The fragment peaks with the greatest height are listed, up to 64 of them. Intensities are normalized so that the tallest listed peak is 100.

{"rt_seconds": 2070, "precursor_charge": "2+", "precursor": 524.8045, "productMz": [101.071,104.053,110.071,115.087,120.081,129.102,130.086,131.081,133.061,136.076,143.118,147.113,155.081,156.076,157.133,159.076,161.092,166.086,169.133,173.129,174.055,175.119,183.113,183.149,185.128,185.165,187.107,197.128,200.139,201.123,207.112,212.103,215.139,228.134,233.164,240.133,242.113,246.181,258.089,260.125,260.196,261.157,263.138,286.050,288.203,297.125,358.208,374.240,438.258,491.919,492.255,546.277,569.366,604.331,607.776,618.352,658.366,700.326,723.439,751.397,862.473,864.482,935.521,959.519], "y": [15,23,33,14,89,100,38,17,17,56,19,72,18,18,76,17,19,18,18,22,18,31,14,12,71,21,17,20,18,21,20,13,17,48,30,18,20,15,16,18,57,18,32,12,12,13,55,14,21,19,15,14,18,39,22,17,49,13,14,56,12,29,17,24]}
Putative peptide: LAIFTEGAVK
How sure: 99%
Alternative assignments: none close
Mods: none | Elemental formula: C49H81N11O14 | Monoisotopic mass: 1047.5964 Da | Precursor error: -1.9 ppm | Intensity explained: 38% | Bond coverage: 7 of 9 | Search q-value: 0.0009 | Observed mass: 1047.594 Da | Peptide ends: one end was not made by the enzyme | Order not fixed by the main ion series: T5-E6, G7-A8
Ions assigned:
120.081,F immonium
129.102,y1-H2O
130.086,y1-NH3
147.113,y1
157.133,a2
185.128,b2
228.134,internal-GAV
246.181,y2
374.240,y4
604.331,y6
751.397,y7
864.482,y8
935.521,y9

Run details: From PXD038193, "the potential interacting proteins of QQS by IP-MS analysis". The sample derives from Arabidopsis thaliana. Conditions of this sample: material: anthers; time: flower stage 12-15; genotype: QQS overexpression (35S:QQS-GFP); extract: anti-GFP immunoprecipitation. Peptides were generated by digestion with trypsin. Data were collected with HCD fragmentation on LTQ.